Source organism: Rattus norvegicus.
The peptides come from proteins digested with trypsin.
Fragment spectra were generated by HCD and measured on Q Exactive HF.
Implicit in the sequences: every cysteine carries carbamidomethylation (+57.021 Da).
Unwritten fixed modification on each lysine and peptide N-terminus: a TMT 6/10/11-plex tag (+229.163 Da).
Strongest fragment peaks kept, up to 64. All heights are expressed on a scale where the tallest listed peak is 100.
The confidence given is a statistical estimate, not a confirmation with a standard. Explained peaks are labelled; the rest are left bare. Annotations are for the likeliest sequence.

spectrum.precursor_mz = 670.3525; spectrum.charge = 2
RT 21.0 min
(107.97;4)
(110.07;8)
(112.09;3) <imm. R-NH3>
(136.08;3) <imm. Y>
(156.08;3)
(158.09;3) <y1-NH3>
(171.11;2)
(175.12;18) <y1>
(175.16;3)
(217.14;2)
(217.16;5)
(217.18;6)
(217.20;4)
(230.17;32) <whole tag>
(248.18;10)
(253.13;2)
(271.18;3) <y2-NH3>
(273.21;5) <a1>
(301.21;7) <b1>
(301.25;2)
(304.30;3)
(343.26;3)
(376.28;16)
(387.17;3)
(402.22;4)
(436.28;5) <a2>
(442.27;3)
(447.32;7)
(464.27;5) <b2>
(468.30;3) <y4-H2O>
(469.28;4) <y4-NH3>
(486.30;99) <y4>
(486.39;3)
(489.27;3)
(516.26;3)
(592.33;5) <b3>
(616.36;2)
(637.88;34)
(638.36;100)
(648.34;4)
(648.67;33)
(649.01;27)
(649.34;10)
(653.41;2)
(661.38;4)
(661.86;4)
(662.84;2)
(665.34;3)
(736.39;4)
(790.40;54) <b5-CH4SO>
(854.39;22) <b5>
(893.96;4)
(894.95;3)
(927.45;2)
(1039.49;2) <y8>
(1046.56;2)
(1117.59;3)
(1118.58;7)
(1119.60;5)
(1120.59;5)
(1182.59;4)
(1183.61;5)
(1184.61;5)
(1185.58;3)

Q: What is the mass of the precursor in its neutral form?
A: 1338.690 Da, which is the difference m/z − 1.00728 multiplied by 2.

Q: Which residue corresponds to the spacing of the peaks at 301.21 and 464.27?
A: The distance between the peaks is 163.06, which fits the residue mass of tyrosine (Y), 163.06.

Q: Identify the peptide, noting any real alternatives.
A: AYQM(+15.99)DPTLR (fairly high)

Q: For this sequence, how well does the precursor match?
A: A theoretical m/z of 670.3475 puts the error at +7.4 ppm.

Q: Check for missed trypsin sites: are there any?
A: No missed cleavages.